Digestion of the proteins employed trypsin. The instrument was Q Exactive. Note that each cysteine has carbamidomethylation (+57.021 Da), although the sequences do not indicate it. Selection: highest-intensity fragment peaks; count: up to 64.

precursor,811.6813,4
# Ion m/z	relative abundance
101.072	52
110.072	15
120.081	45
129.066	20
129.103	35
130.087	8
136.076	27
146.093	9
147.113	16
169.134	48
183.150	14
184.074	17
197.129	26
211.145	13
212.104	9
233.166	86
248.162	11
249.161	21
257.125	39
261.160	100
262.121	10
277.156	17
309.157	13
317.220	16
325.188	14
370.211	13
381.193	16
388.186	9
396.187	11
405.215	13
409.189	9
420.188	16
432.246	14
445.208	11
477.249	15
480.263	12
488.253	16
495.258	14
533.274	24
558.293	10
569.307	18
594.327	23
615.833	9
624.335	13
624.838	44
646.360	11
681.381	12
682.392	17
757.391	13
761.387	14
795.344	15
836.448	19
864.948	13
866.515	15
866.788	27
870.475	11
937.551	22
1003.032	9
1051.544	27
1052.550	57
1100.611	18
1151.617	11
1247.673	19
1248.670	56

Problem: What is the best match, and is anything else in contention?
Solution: GAQYLLPPNSVVYLGGVGDDKYAAILHDAVK, very high, 99%

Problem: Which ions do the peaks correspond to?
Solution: 101.072 [a2], 110.072 [immonium H], 129.066 [b2], 129.103 [y1-H2O], 130.087 [y1-NH3], 136.076 [immonium Y], 147.113 [y1], 257.125 [b3], 309.157 [int PPN], 317.220 [y3], 396.187 [int PPNS], 405.215 [int QYL], 420.188 [b4], 432.246 [y4], 495.258 [int PPNSV], 533.274 [b5], 569.307 [y5], 594.327 [int PPNSVV], 646.360 [b6], 682.392 [y6], 836.448 [y16^2], 864.948 [y17^2], 866.515 [y8], 866.788 [y25^3], 937.551 [y9], 1003.032 [y19^2], 1052.550 [y20^2], 1100.611 [y10]

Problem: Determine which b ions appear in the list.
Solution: b2, b3, b4, b5 and b6.